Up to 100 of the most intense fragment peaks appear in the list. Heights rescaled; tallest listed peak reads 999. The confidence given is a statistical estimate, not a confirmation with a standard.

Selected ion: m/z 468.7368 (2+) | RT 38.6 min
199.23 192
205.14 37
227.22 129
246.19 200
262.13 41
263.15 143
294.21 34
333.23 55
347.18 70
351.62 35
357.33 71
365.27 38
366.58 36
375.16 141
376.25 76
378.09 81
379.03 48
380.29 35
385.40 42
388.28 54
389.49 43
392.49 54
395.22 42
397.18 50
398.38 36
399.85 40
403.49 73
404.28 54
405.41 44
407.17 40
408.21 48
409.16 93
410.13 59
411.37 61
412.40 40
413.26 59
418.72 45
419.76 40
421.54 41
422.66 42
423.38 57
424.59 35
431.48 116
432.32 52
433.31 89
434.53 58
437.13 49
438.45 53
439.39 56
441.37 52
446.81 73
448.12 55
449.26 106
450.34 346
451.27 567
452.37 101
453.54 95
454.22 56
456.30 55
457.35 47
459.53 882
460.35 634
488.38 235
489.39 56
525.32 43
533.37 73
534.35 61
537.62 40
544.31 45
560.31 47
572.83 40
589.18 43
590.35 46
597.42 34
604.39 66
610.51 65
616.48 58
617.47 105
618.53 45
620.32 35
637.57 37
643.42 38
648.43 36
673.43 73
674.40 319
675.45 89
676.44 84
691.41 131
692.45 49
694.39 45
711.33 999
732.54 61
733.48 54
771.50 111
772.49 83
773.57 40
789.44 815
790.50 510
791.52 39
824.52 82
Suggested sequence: FN(deam)GEIEVK, high
Formula: C42H65N9O15 | Theoretical neutral mass: 935.4600 Da | Precursor mass error: -1.0 ppm | Matched intensity: 31% | Bond coverage: 6 of 7 | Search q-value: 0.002 | Neutral mass: 935.459 Da
Explained peaks: y(2) at 246.19; b(2) at 263.15; y(3) at 375.16; b(4) at 449.26; precursor-H2O++ at 459.53; y(4) at 488.38; y(4) 13C at 489.39; b(5)-H2O at 544.31; y(5) at 617.47; y(5) 13C at 618.53; y(6) at 674.40; y(6) 13C at 675.45; b(6) at 691.41; b(6) 13C at 692.45; y(7)-H2O at 771.50; y(7) at 789.44

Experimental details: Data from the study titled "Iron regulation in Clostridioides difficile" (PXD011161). Origin (species): Clostridioides difficile 050-P50-2011. Conditions of this sample: material: cells (cytoplasmic proteome); genotype: wild type; treatment: low iron; dose: 0.2 µM iron; time: exponential growth phase; medium: Clostridium difficile minimal medium (CDMM). Digestion enzyme: trypsin. Recorded with CID fragmentation (instrument: LTQ Orbitrap Elite). Low-resolution MS/MS; allow 0.5 m/z on fragment masses.